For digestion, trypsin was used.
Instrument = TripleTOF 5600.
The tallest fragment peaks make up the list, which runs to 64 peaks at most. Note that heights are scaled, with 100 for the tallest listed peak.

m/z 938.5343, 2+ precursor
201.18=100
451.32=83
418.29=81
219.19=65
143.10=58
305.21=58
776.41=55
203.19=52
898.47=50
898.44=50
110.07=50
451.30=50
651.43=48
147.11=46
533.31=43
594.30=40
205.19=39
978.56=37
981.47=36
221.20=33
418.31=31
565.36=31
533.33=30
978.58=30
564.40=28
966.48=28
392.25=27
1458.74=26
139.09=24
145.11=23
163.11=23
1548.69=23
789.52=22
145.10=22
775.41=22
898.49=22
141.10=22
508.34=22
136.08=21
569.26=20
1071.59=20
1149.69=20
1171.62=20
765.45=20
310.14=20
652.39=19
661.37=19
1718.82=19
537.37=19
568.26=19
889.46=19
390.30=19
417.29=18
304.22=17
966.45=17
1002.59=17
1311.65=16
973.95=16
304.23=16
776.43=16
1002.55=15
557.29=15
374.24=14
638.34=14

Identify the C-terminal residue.
K, lysine.

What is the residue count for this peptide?
11 amino acid residues.

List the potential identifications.
[+304.2054]-LFSMDPETSIK[+304.2054] [99%]

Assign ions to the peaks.
ion	m/z
y1	451.32
b1	418.29
b5	898.47
y3	651.43
b2	565.36
y6	978.58
y2	564.40
y10	1458.74
b3	652.39
a2	537.37
a1	390.30
y9	1311.65

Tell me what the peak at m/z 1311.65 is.
For m/z 1311.65, the assignment is y9: the last 9 residues (SMDPETSIK), charge 1+.

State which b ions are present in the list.
b1, b2, b3 and b5.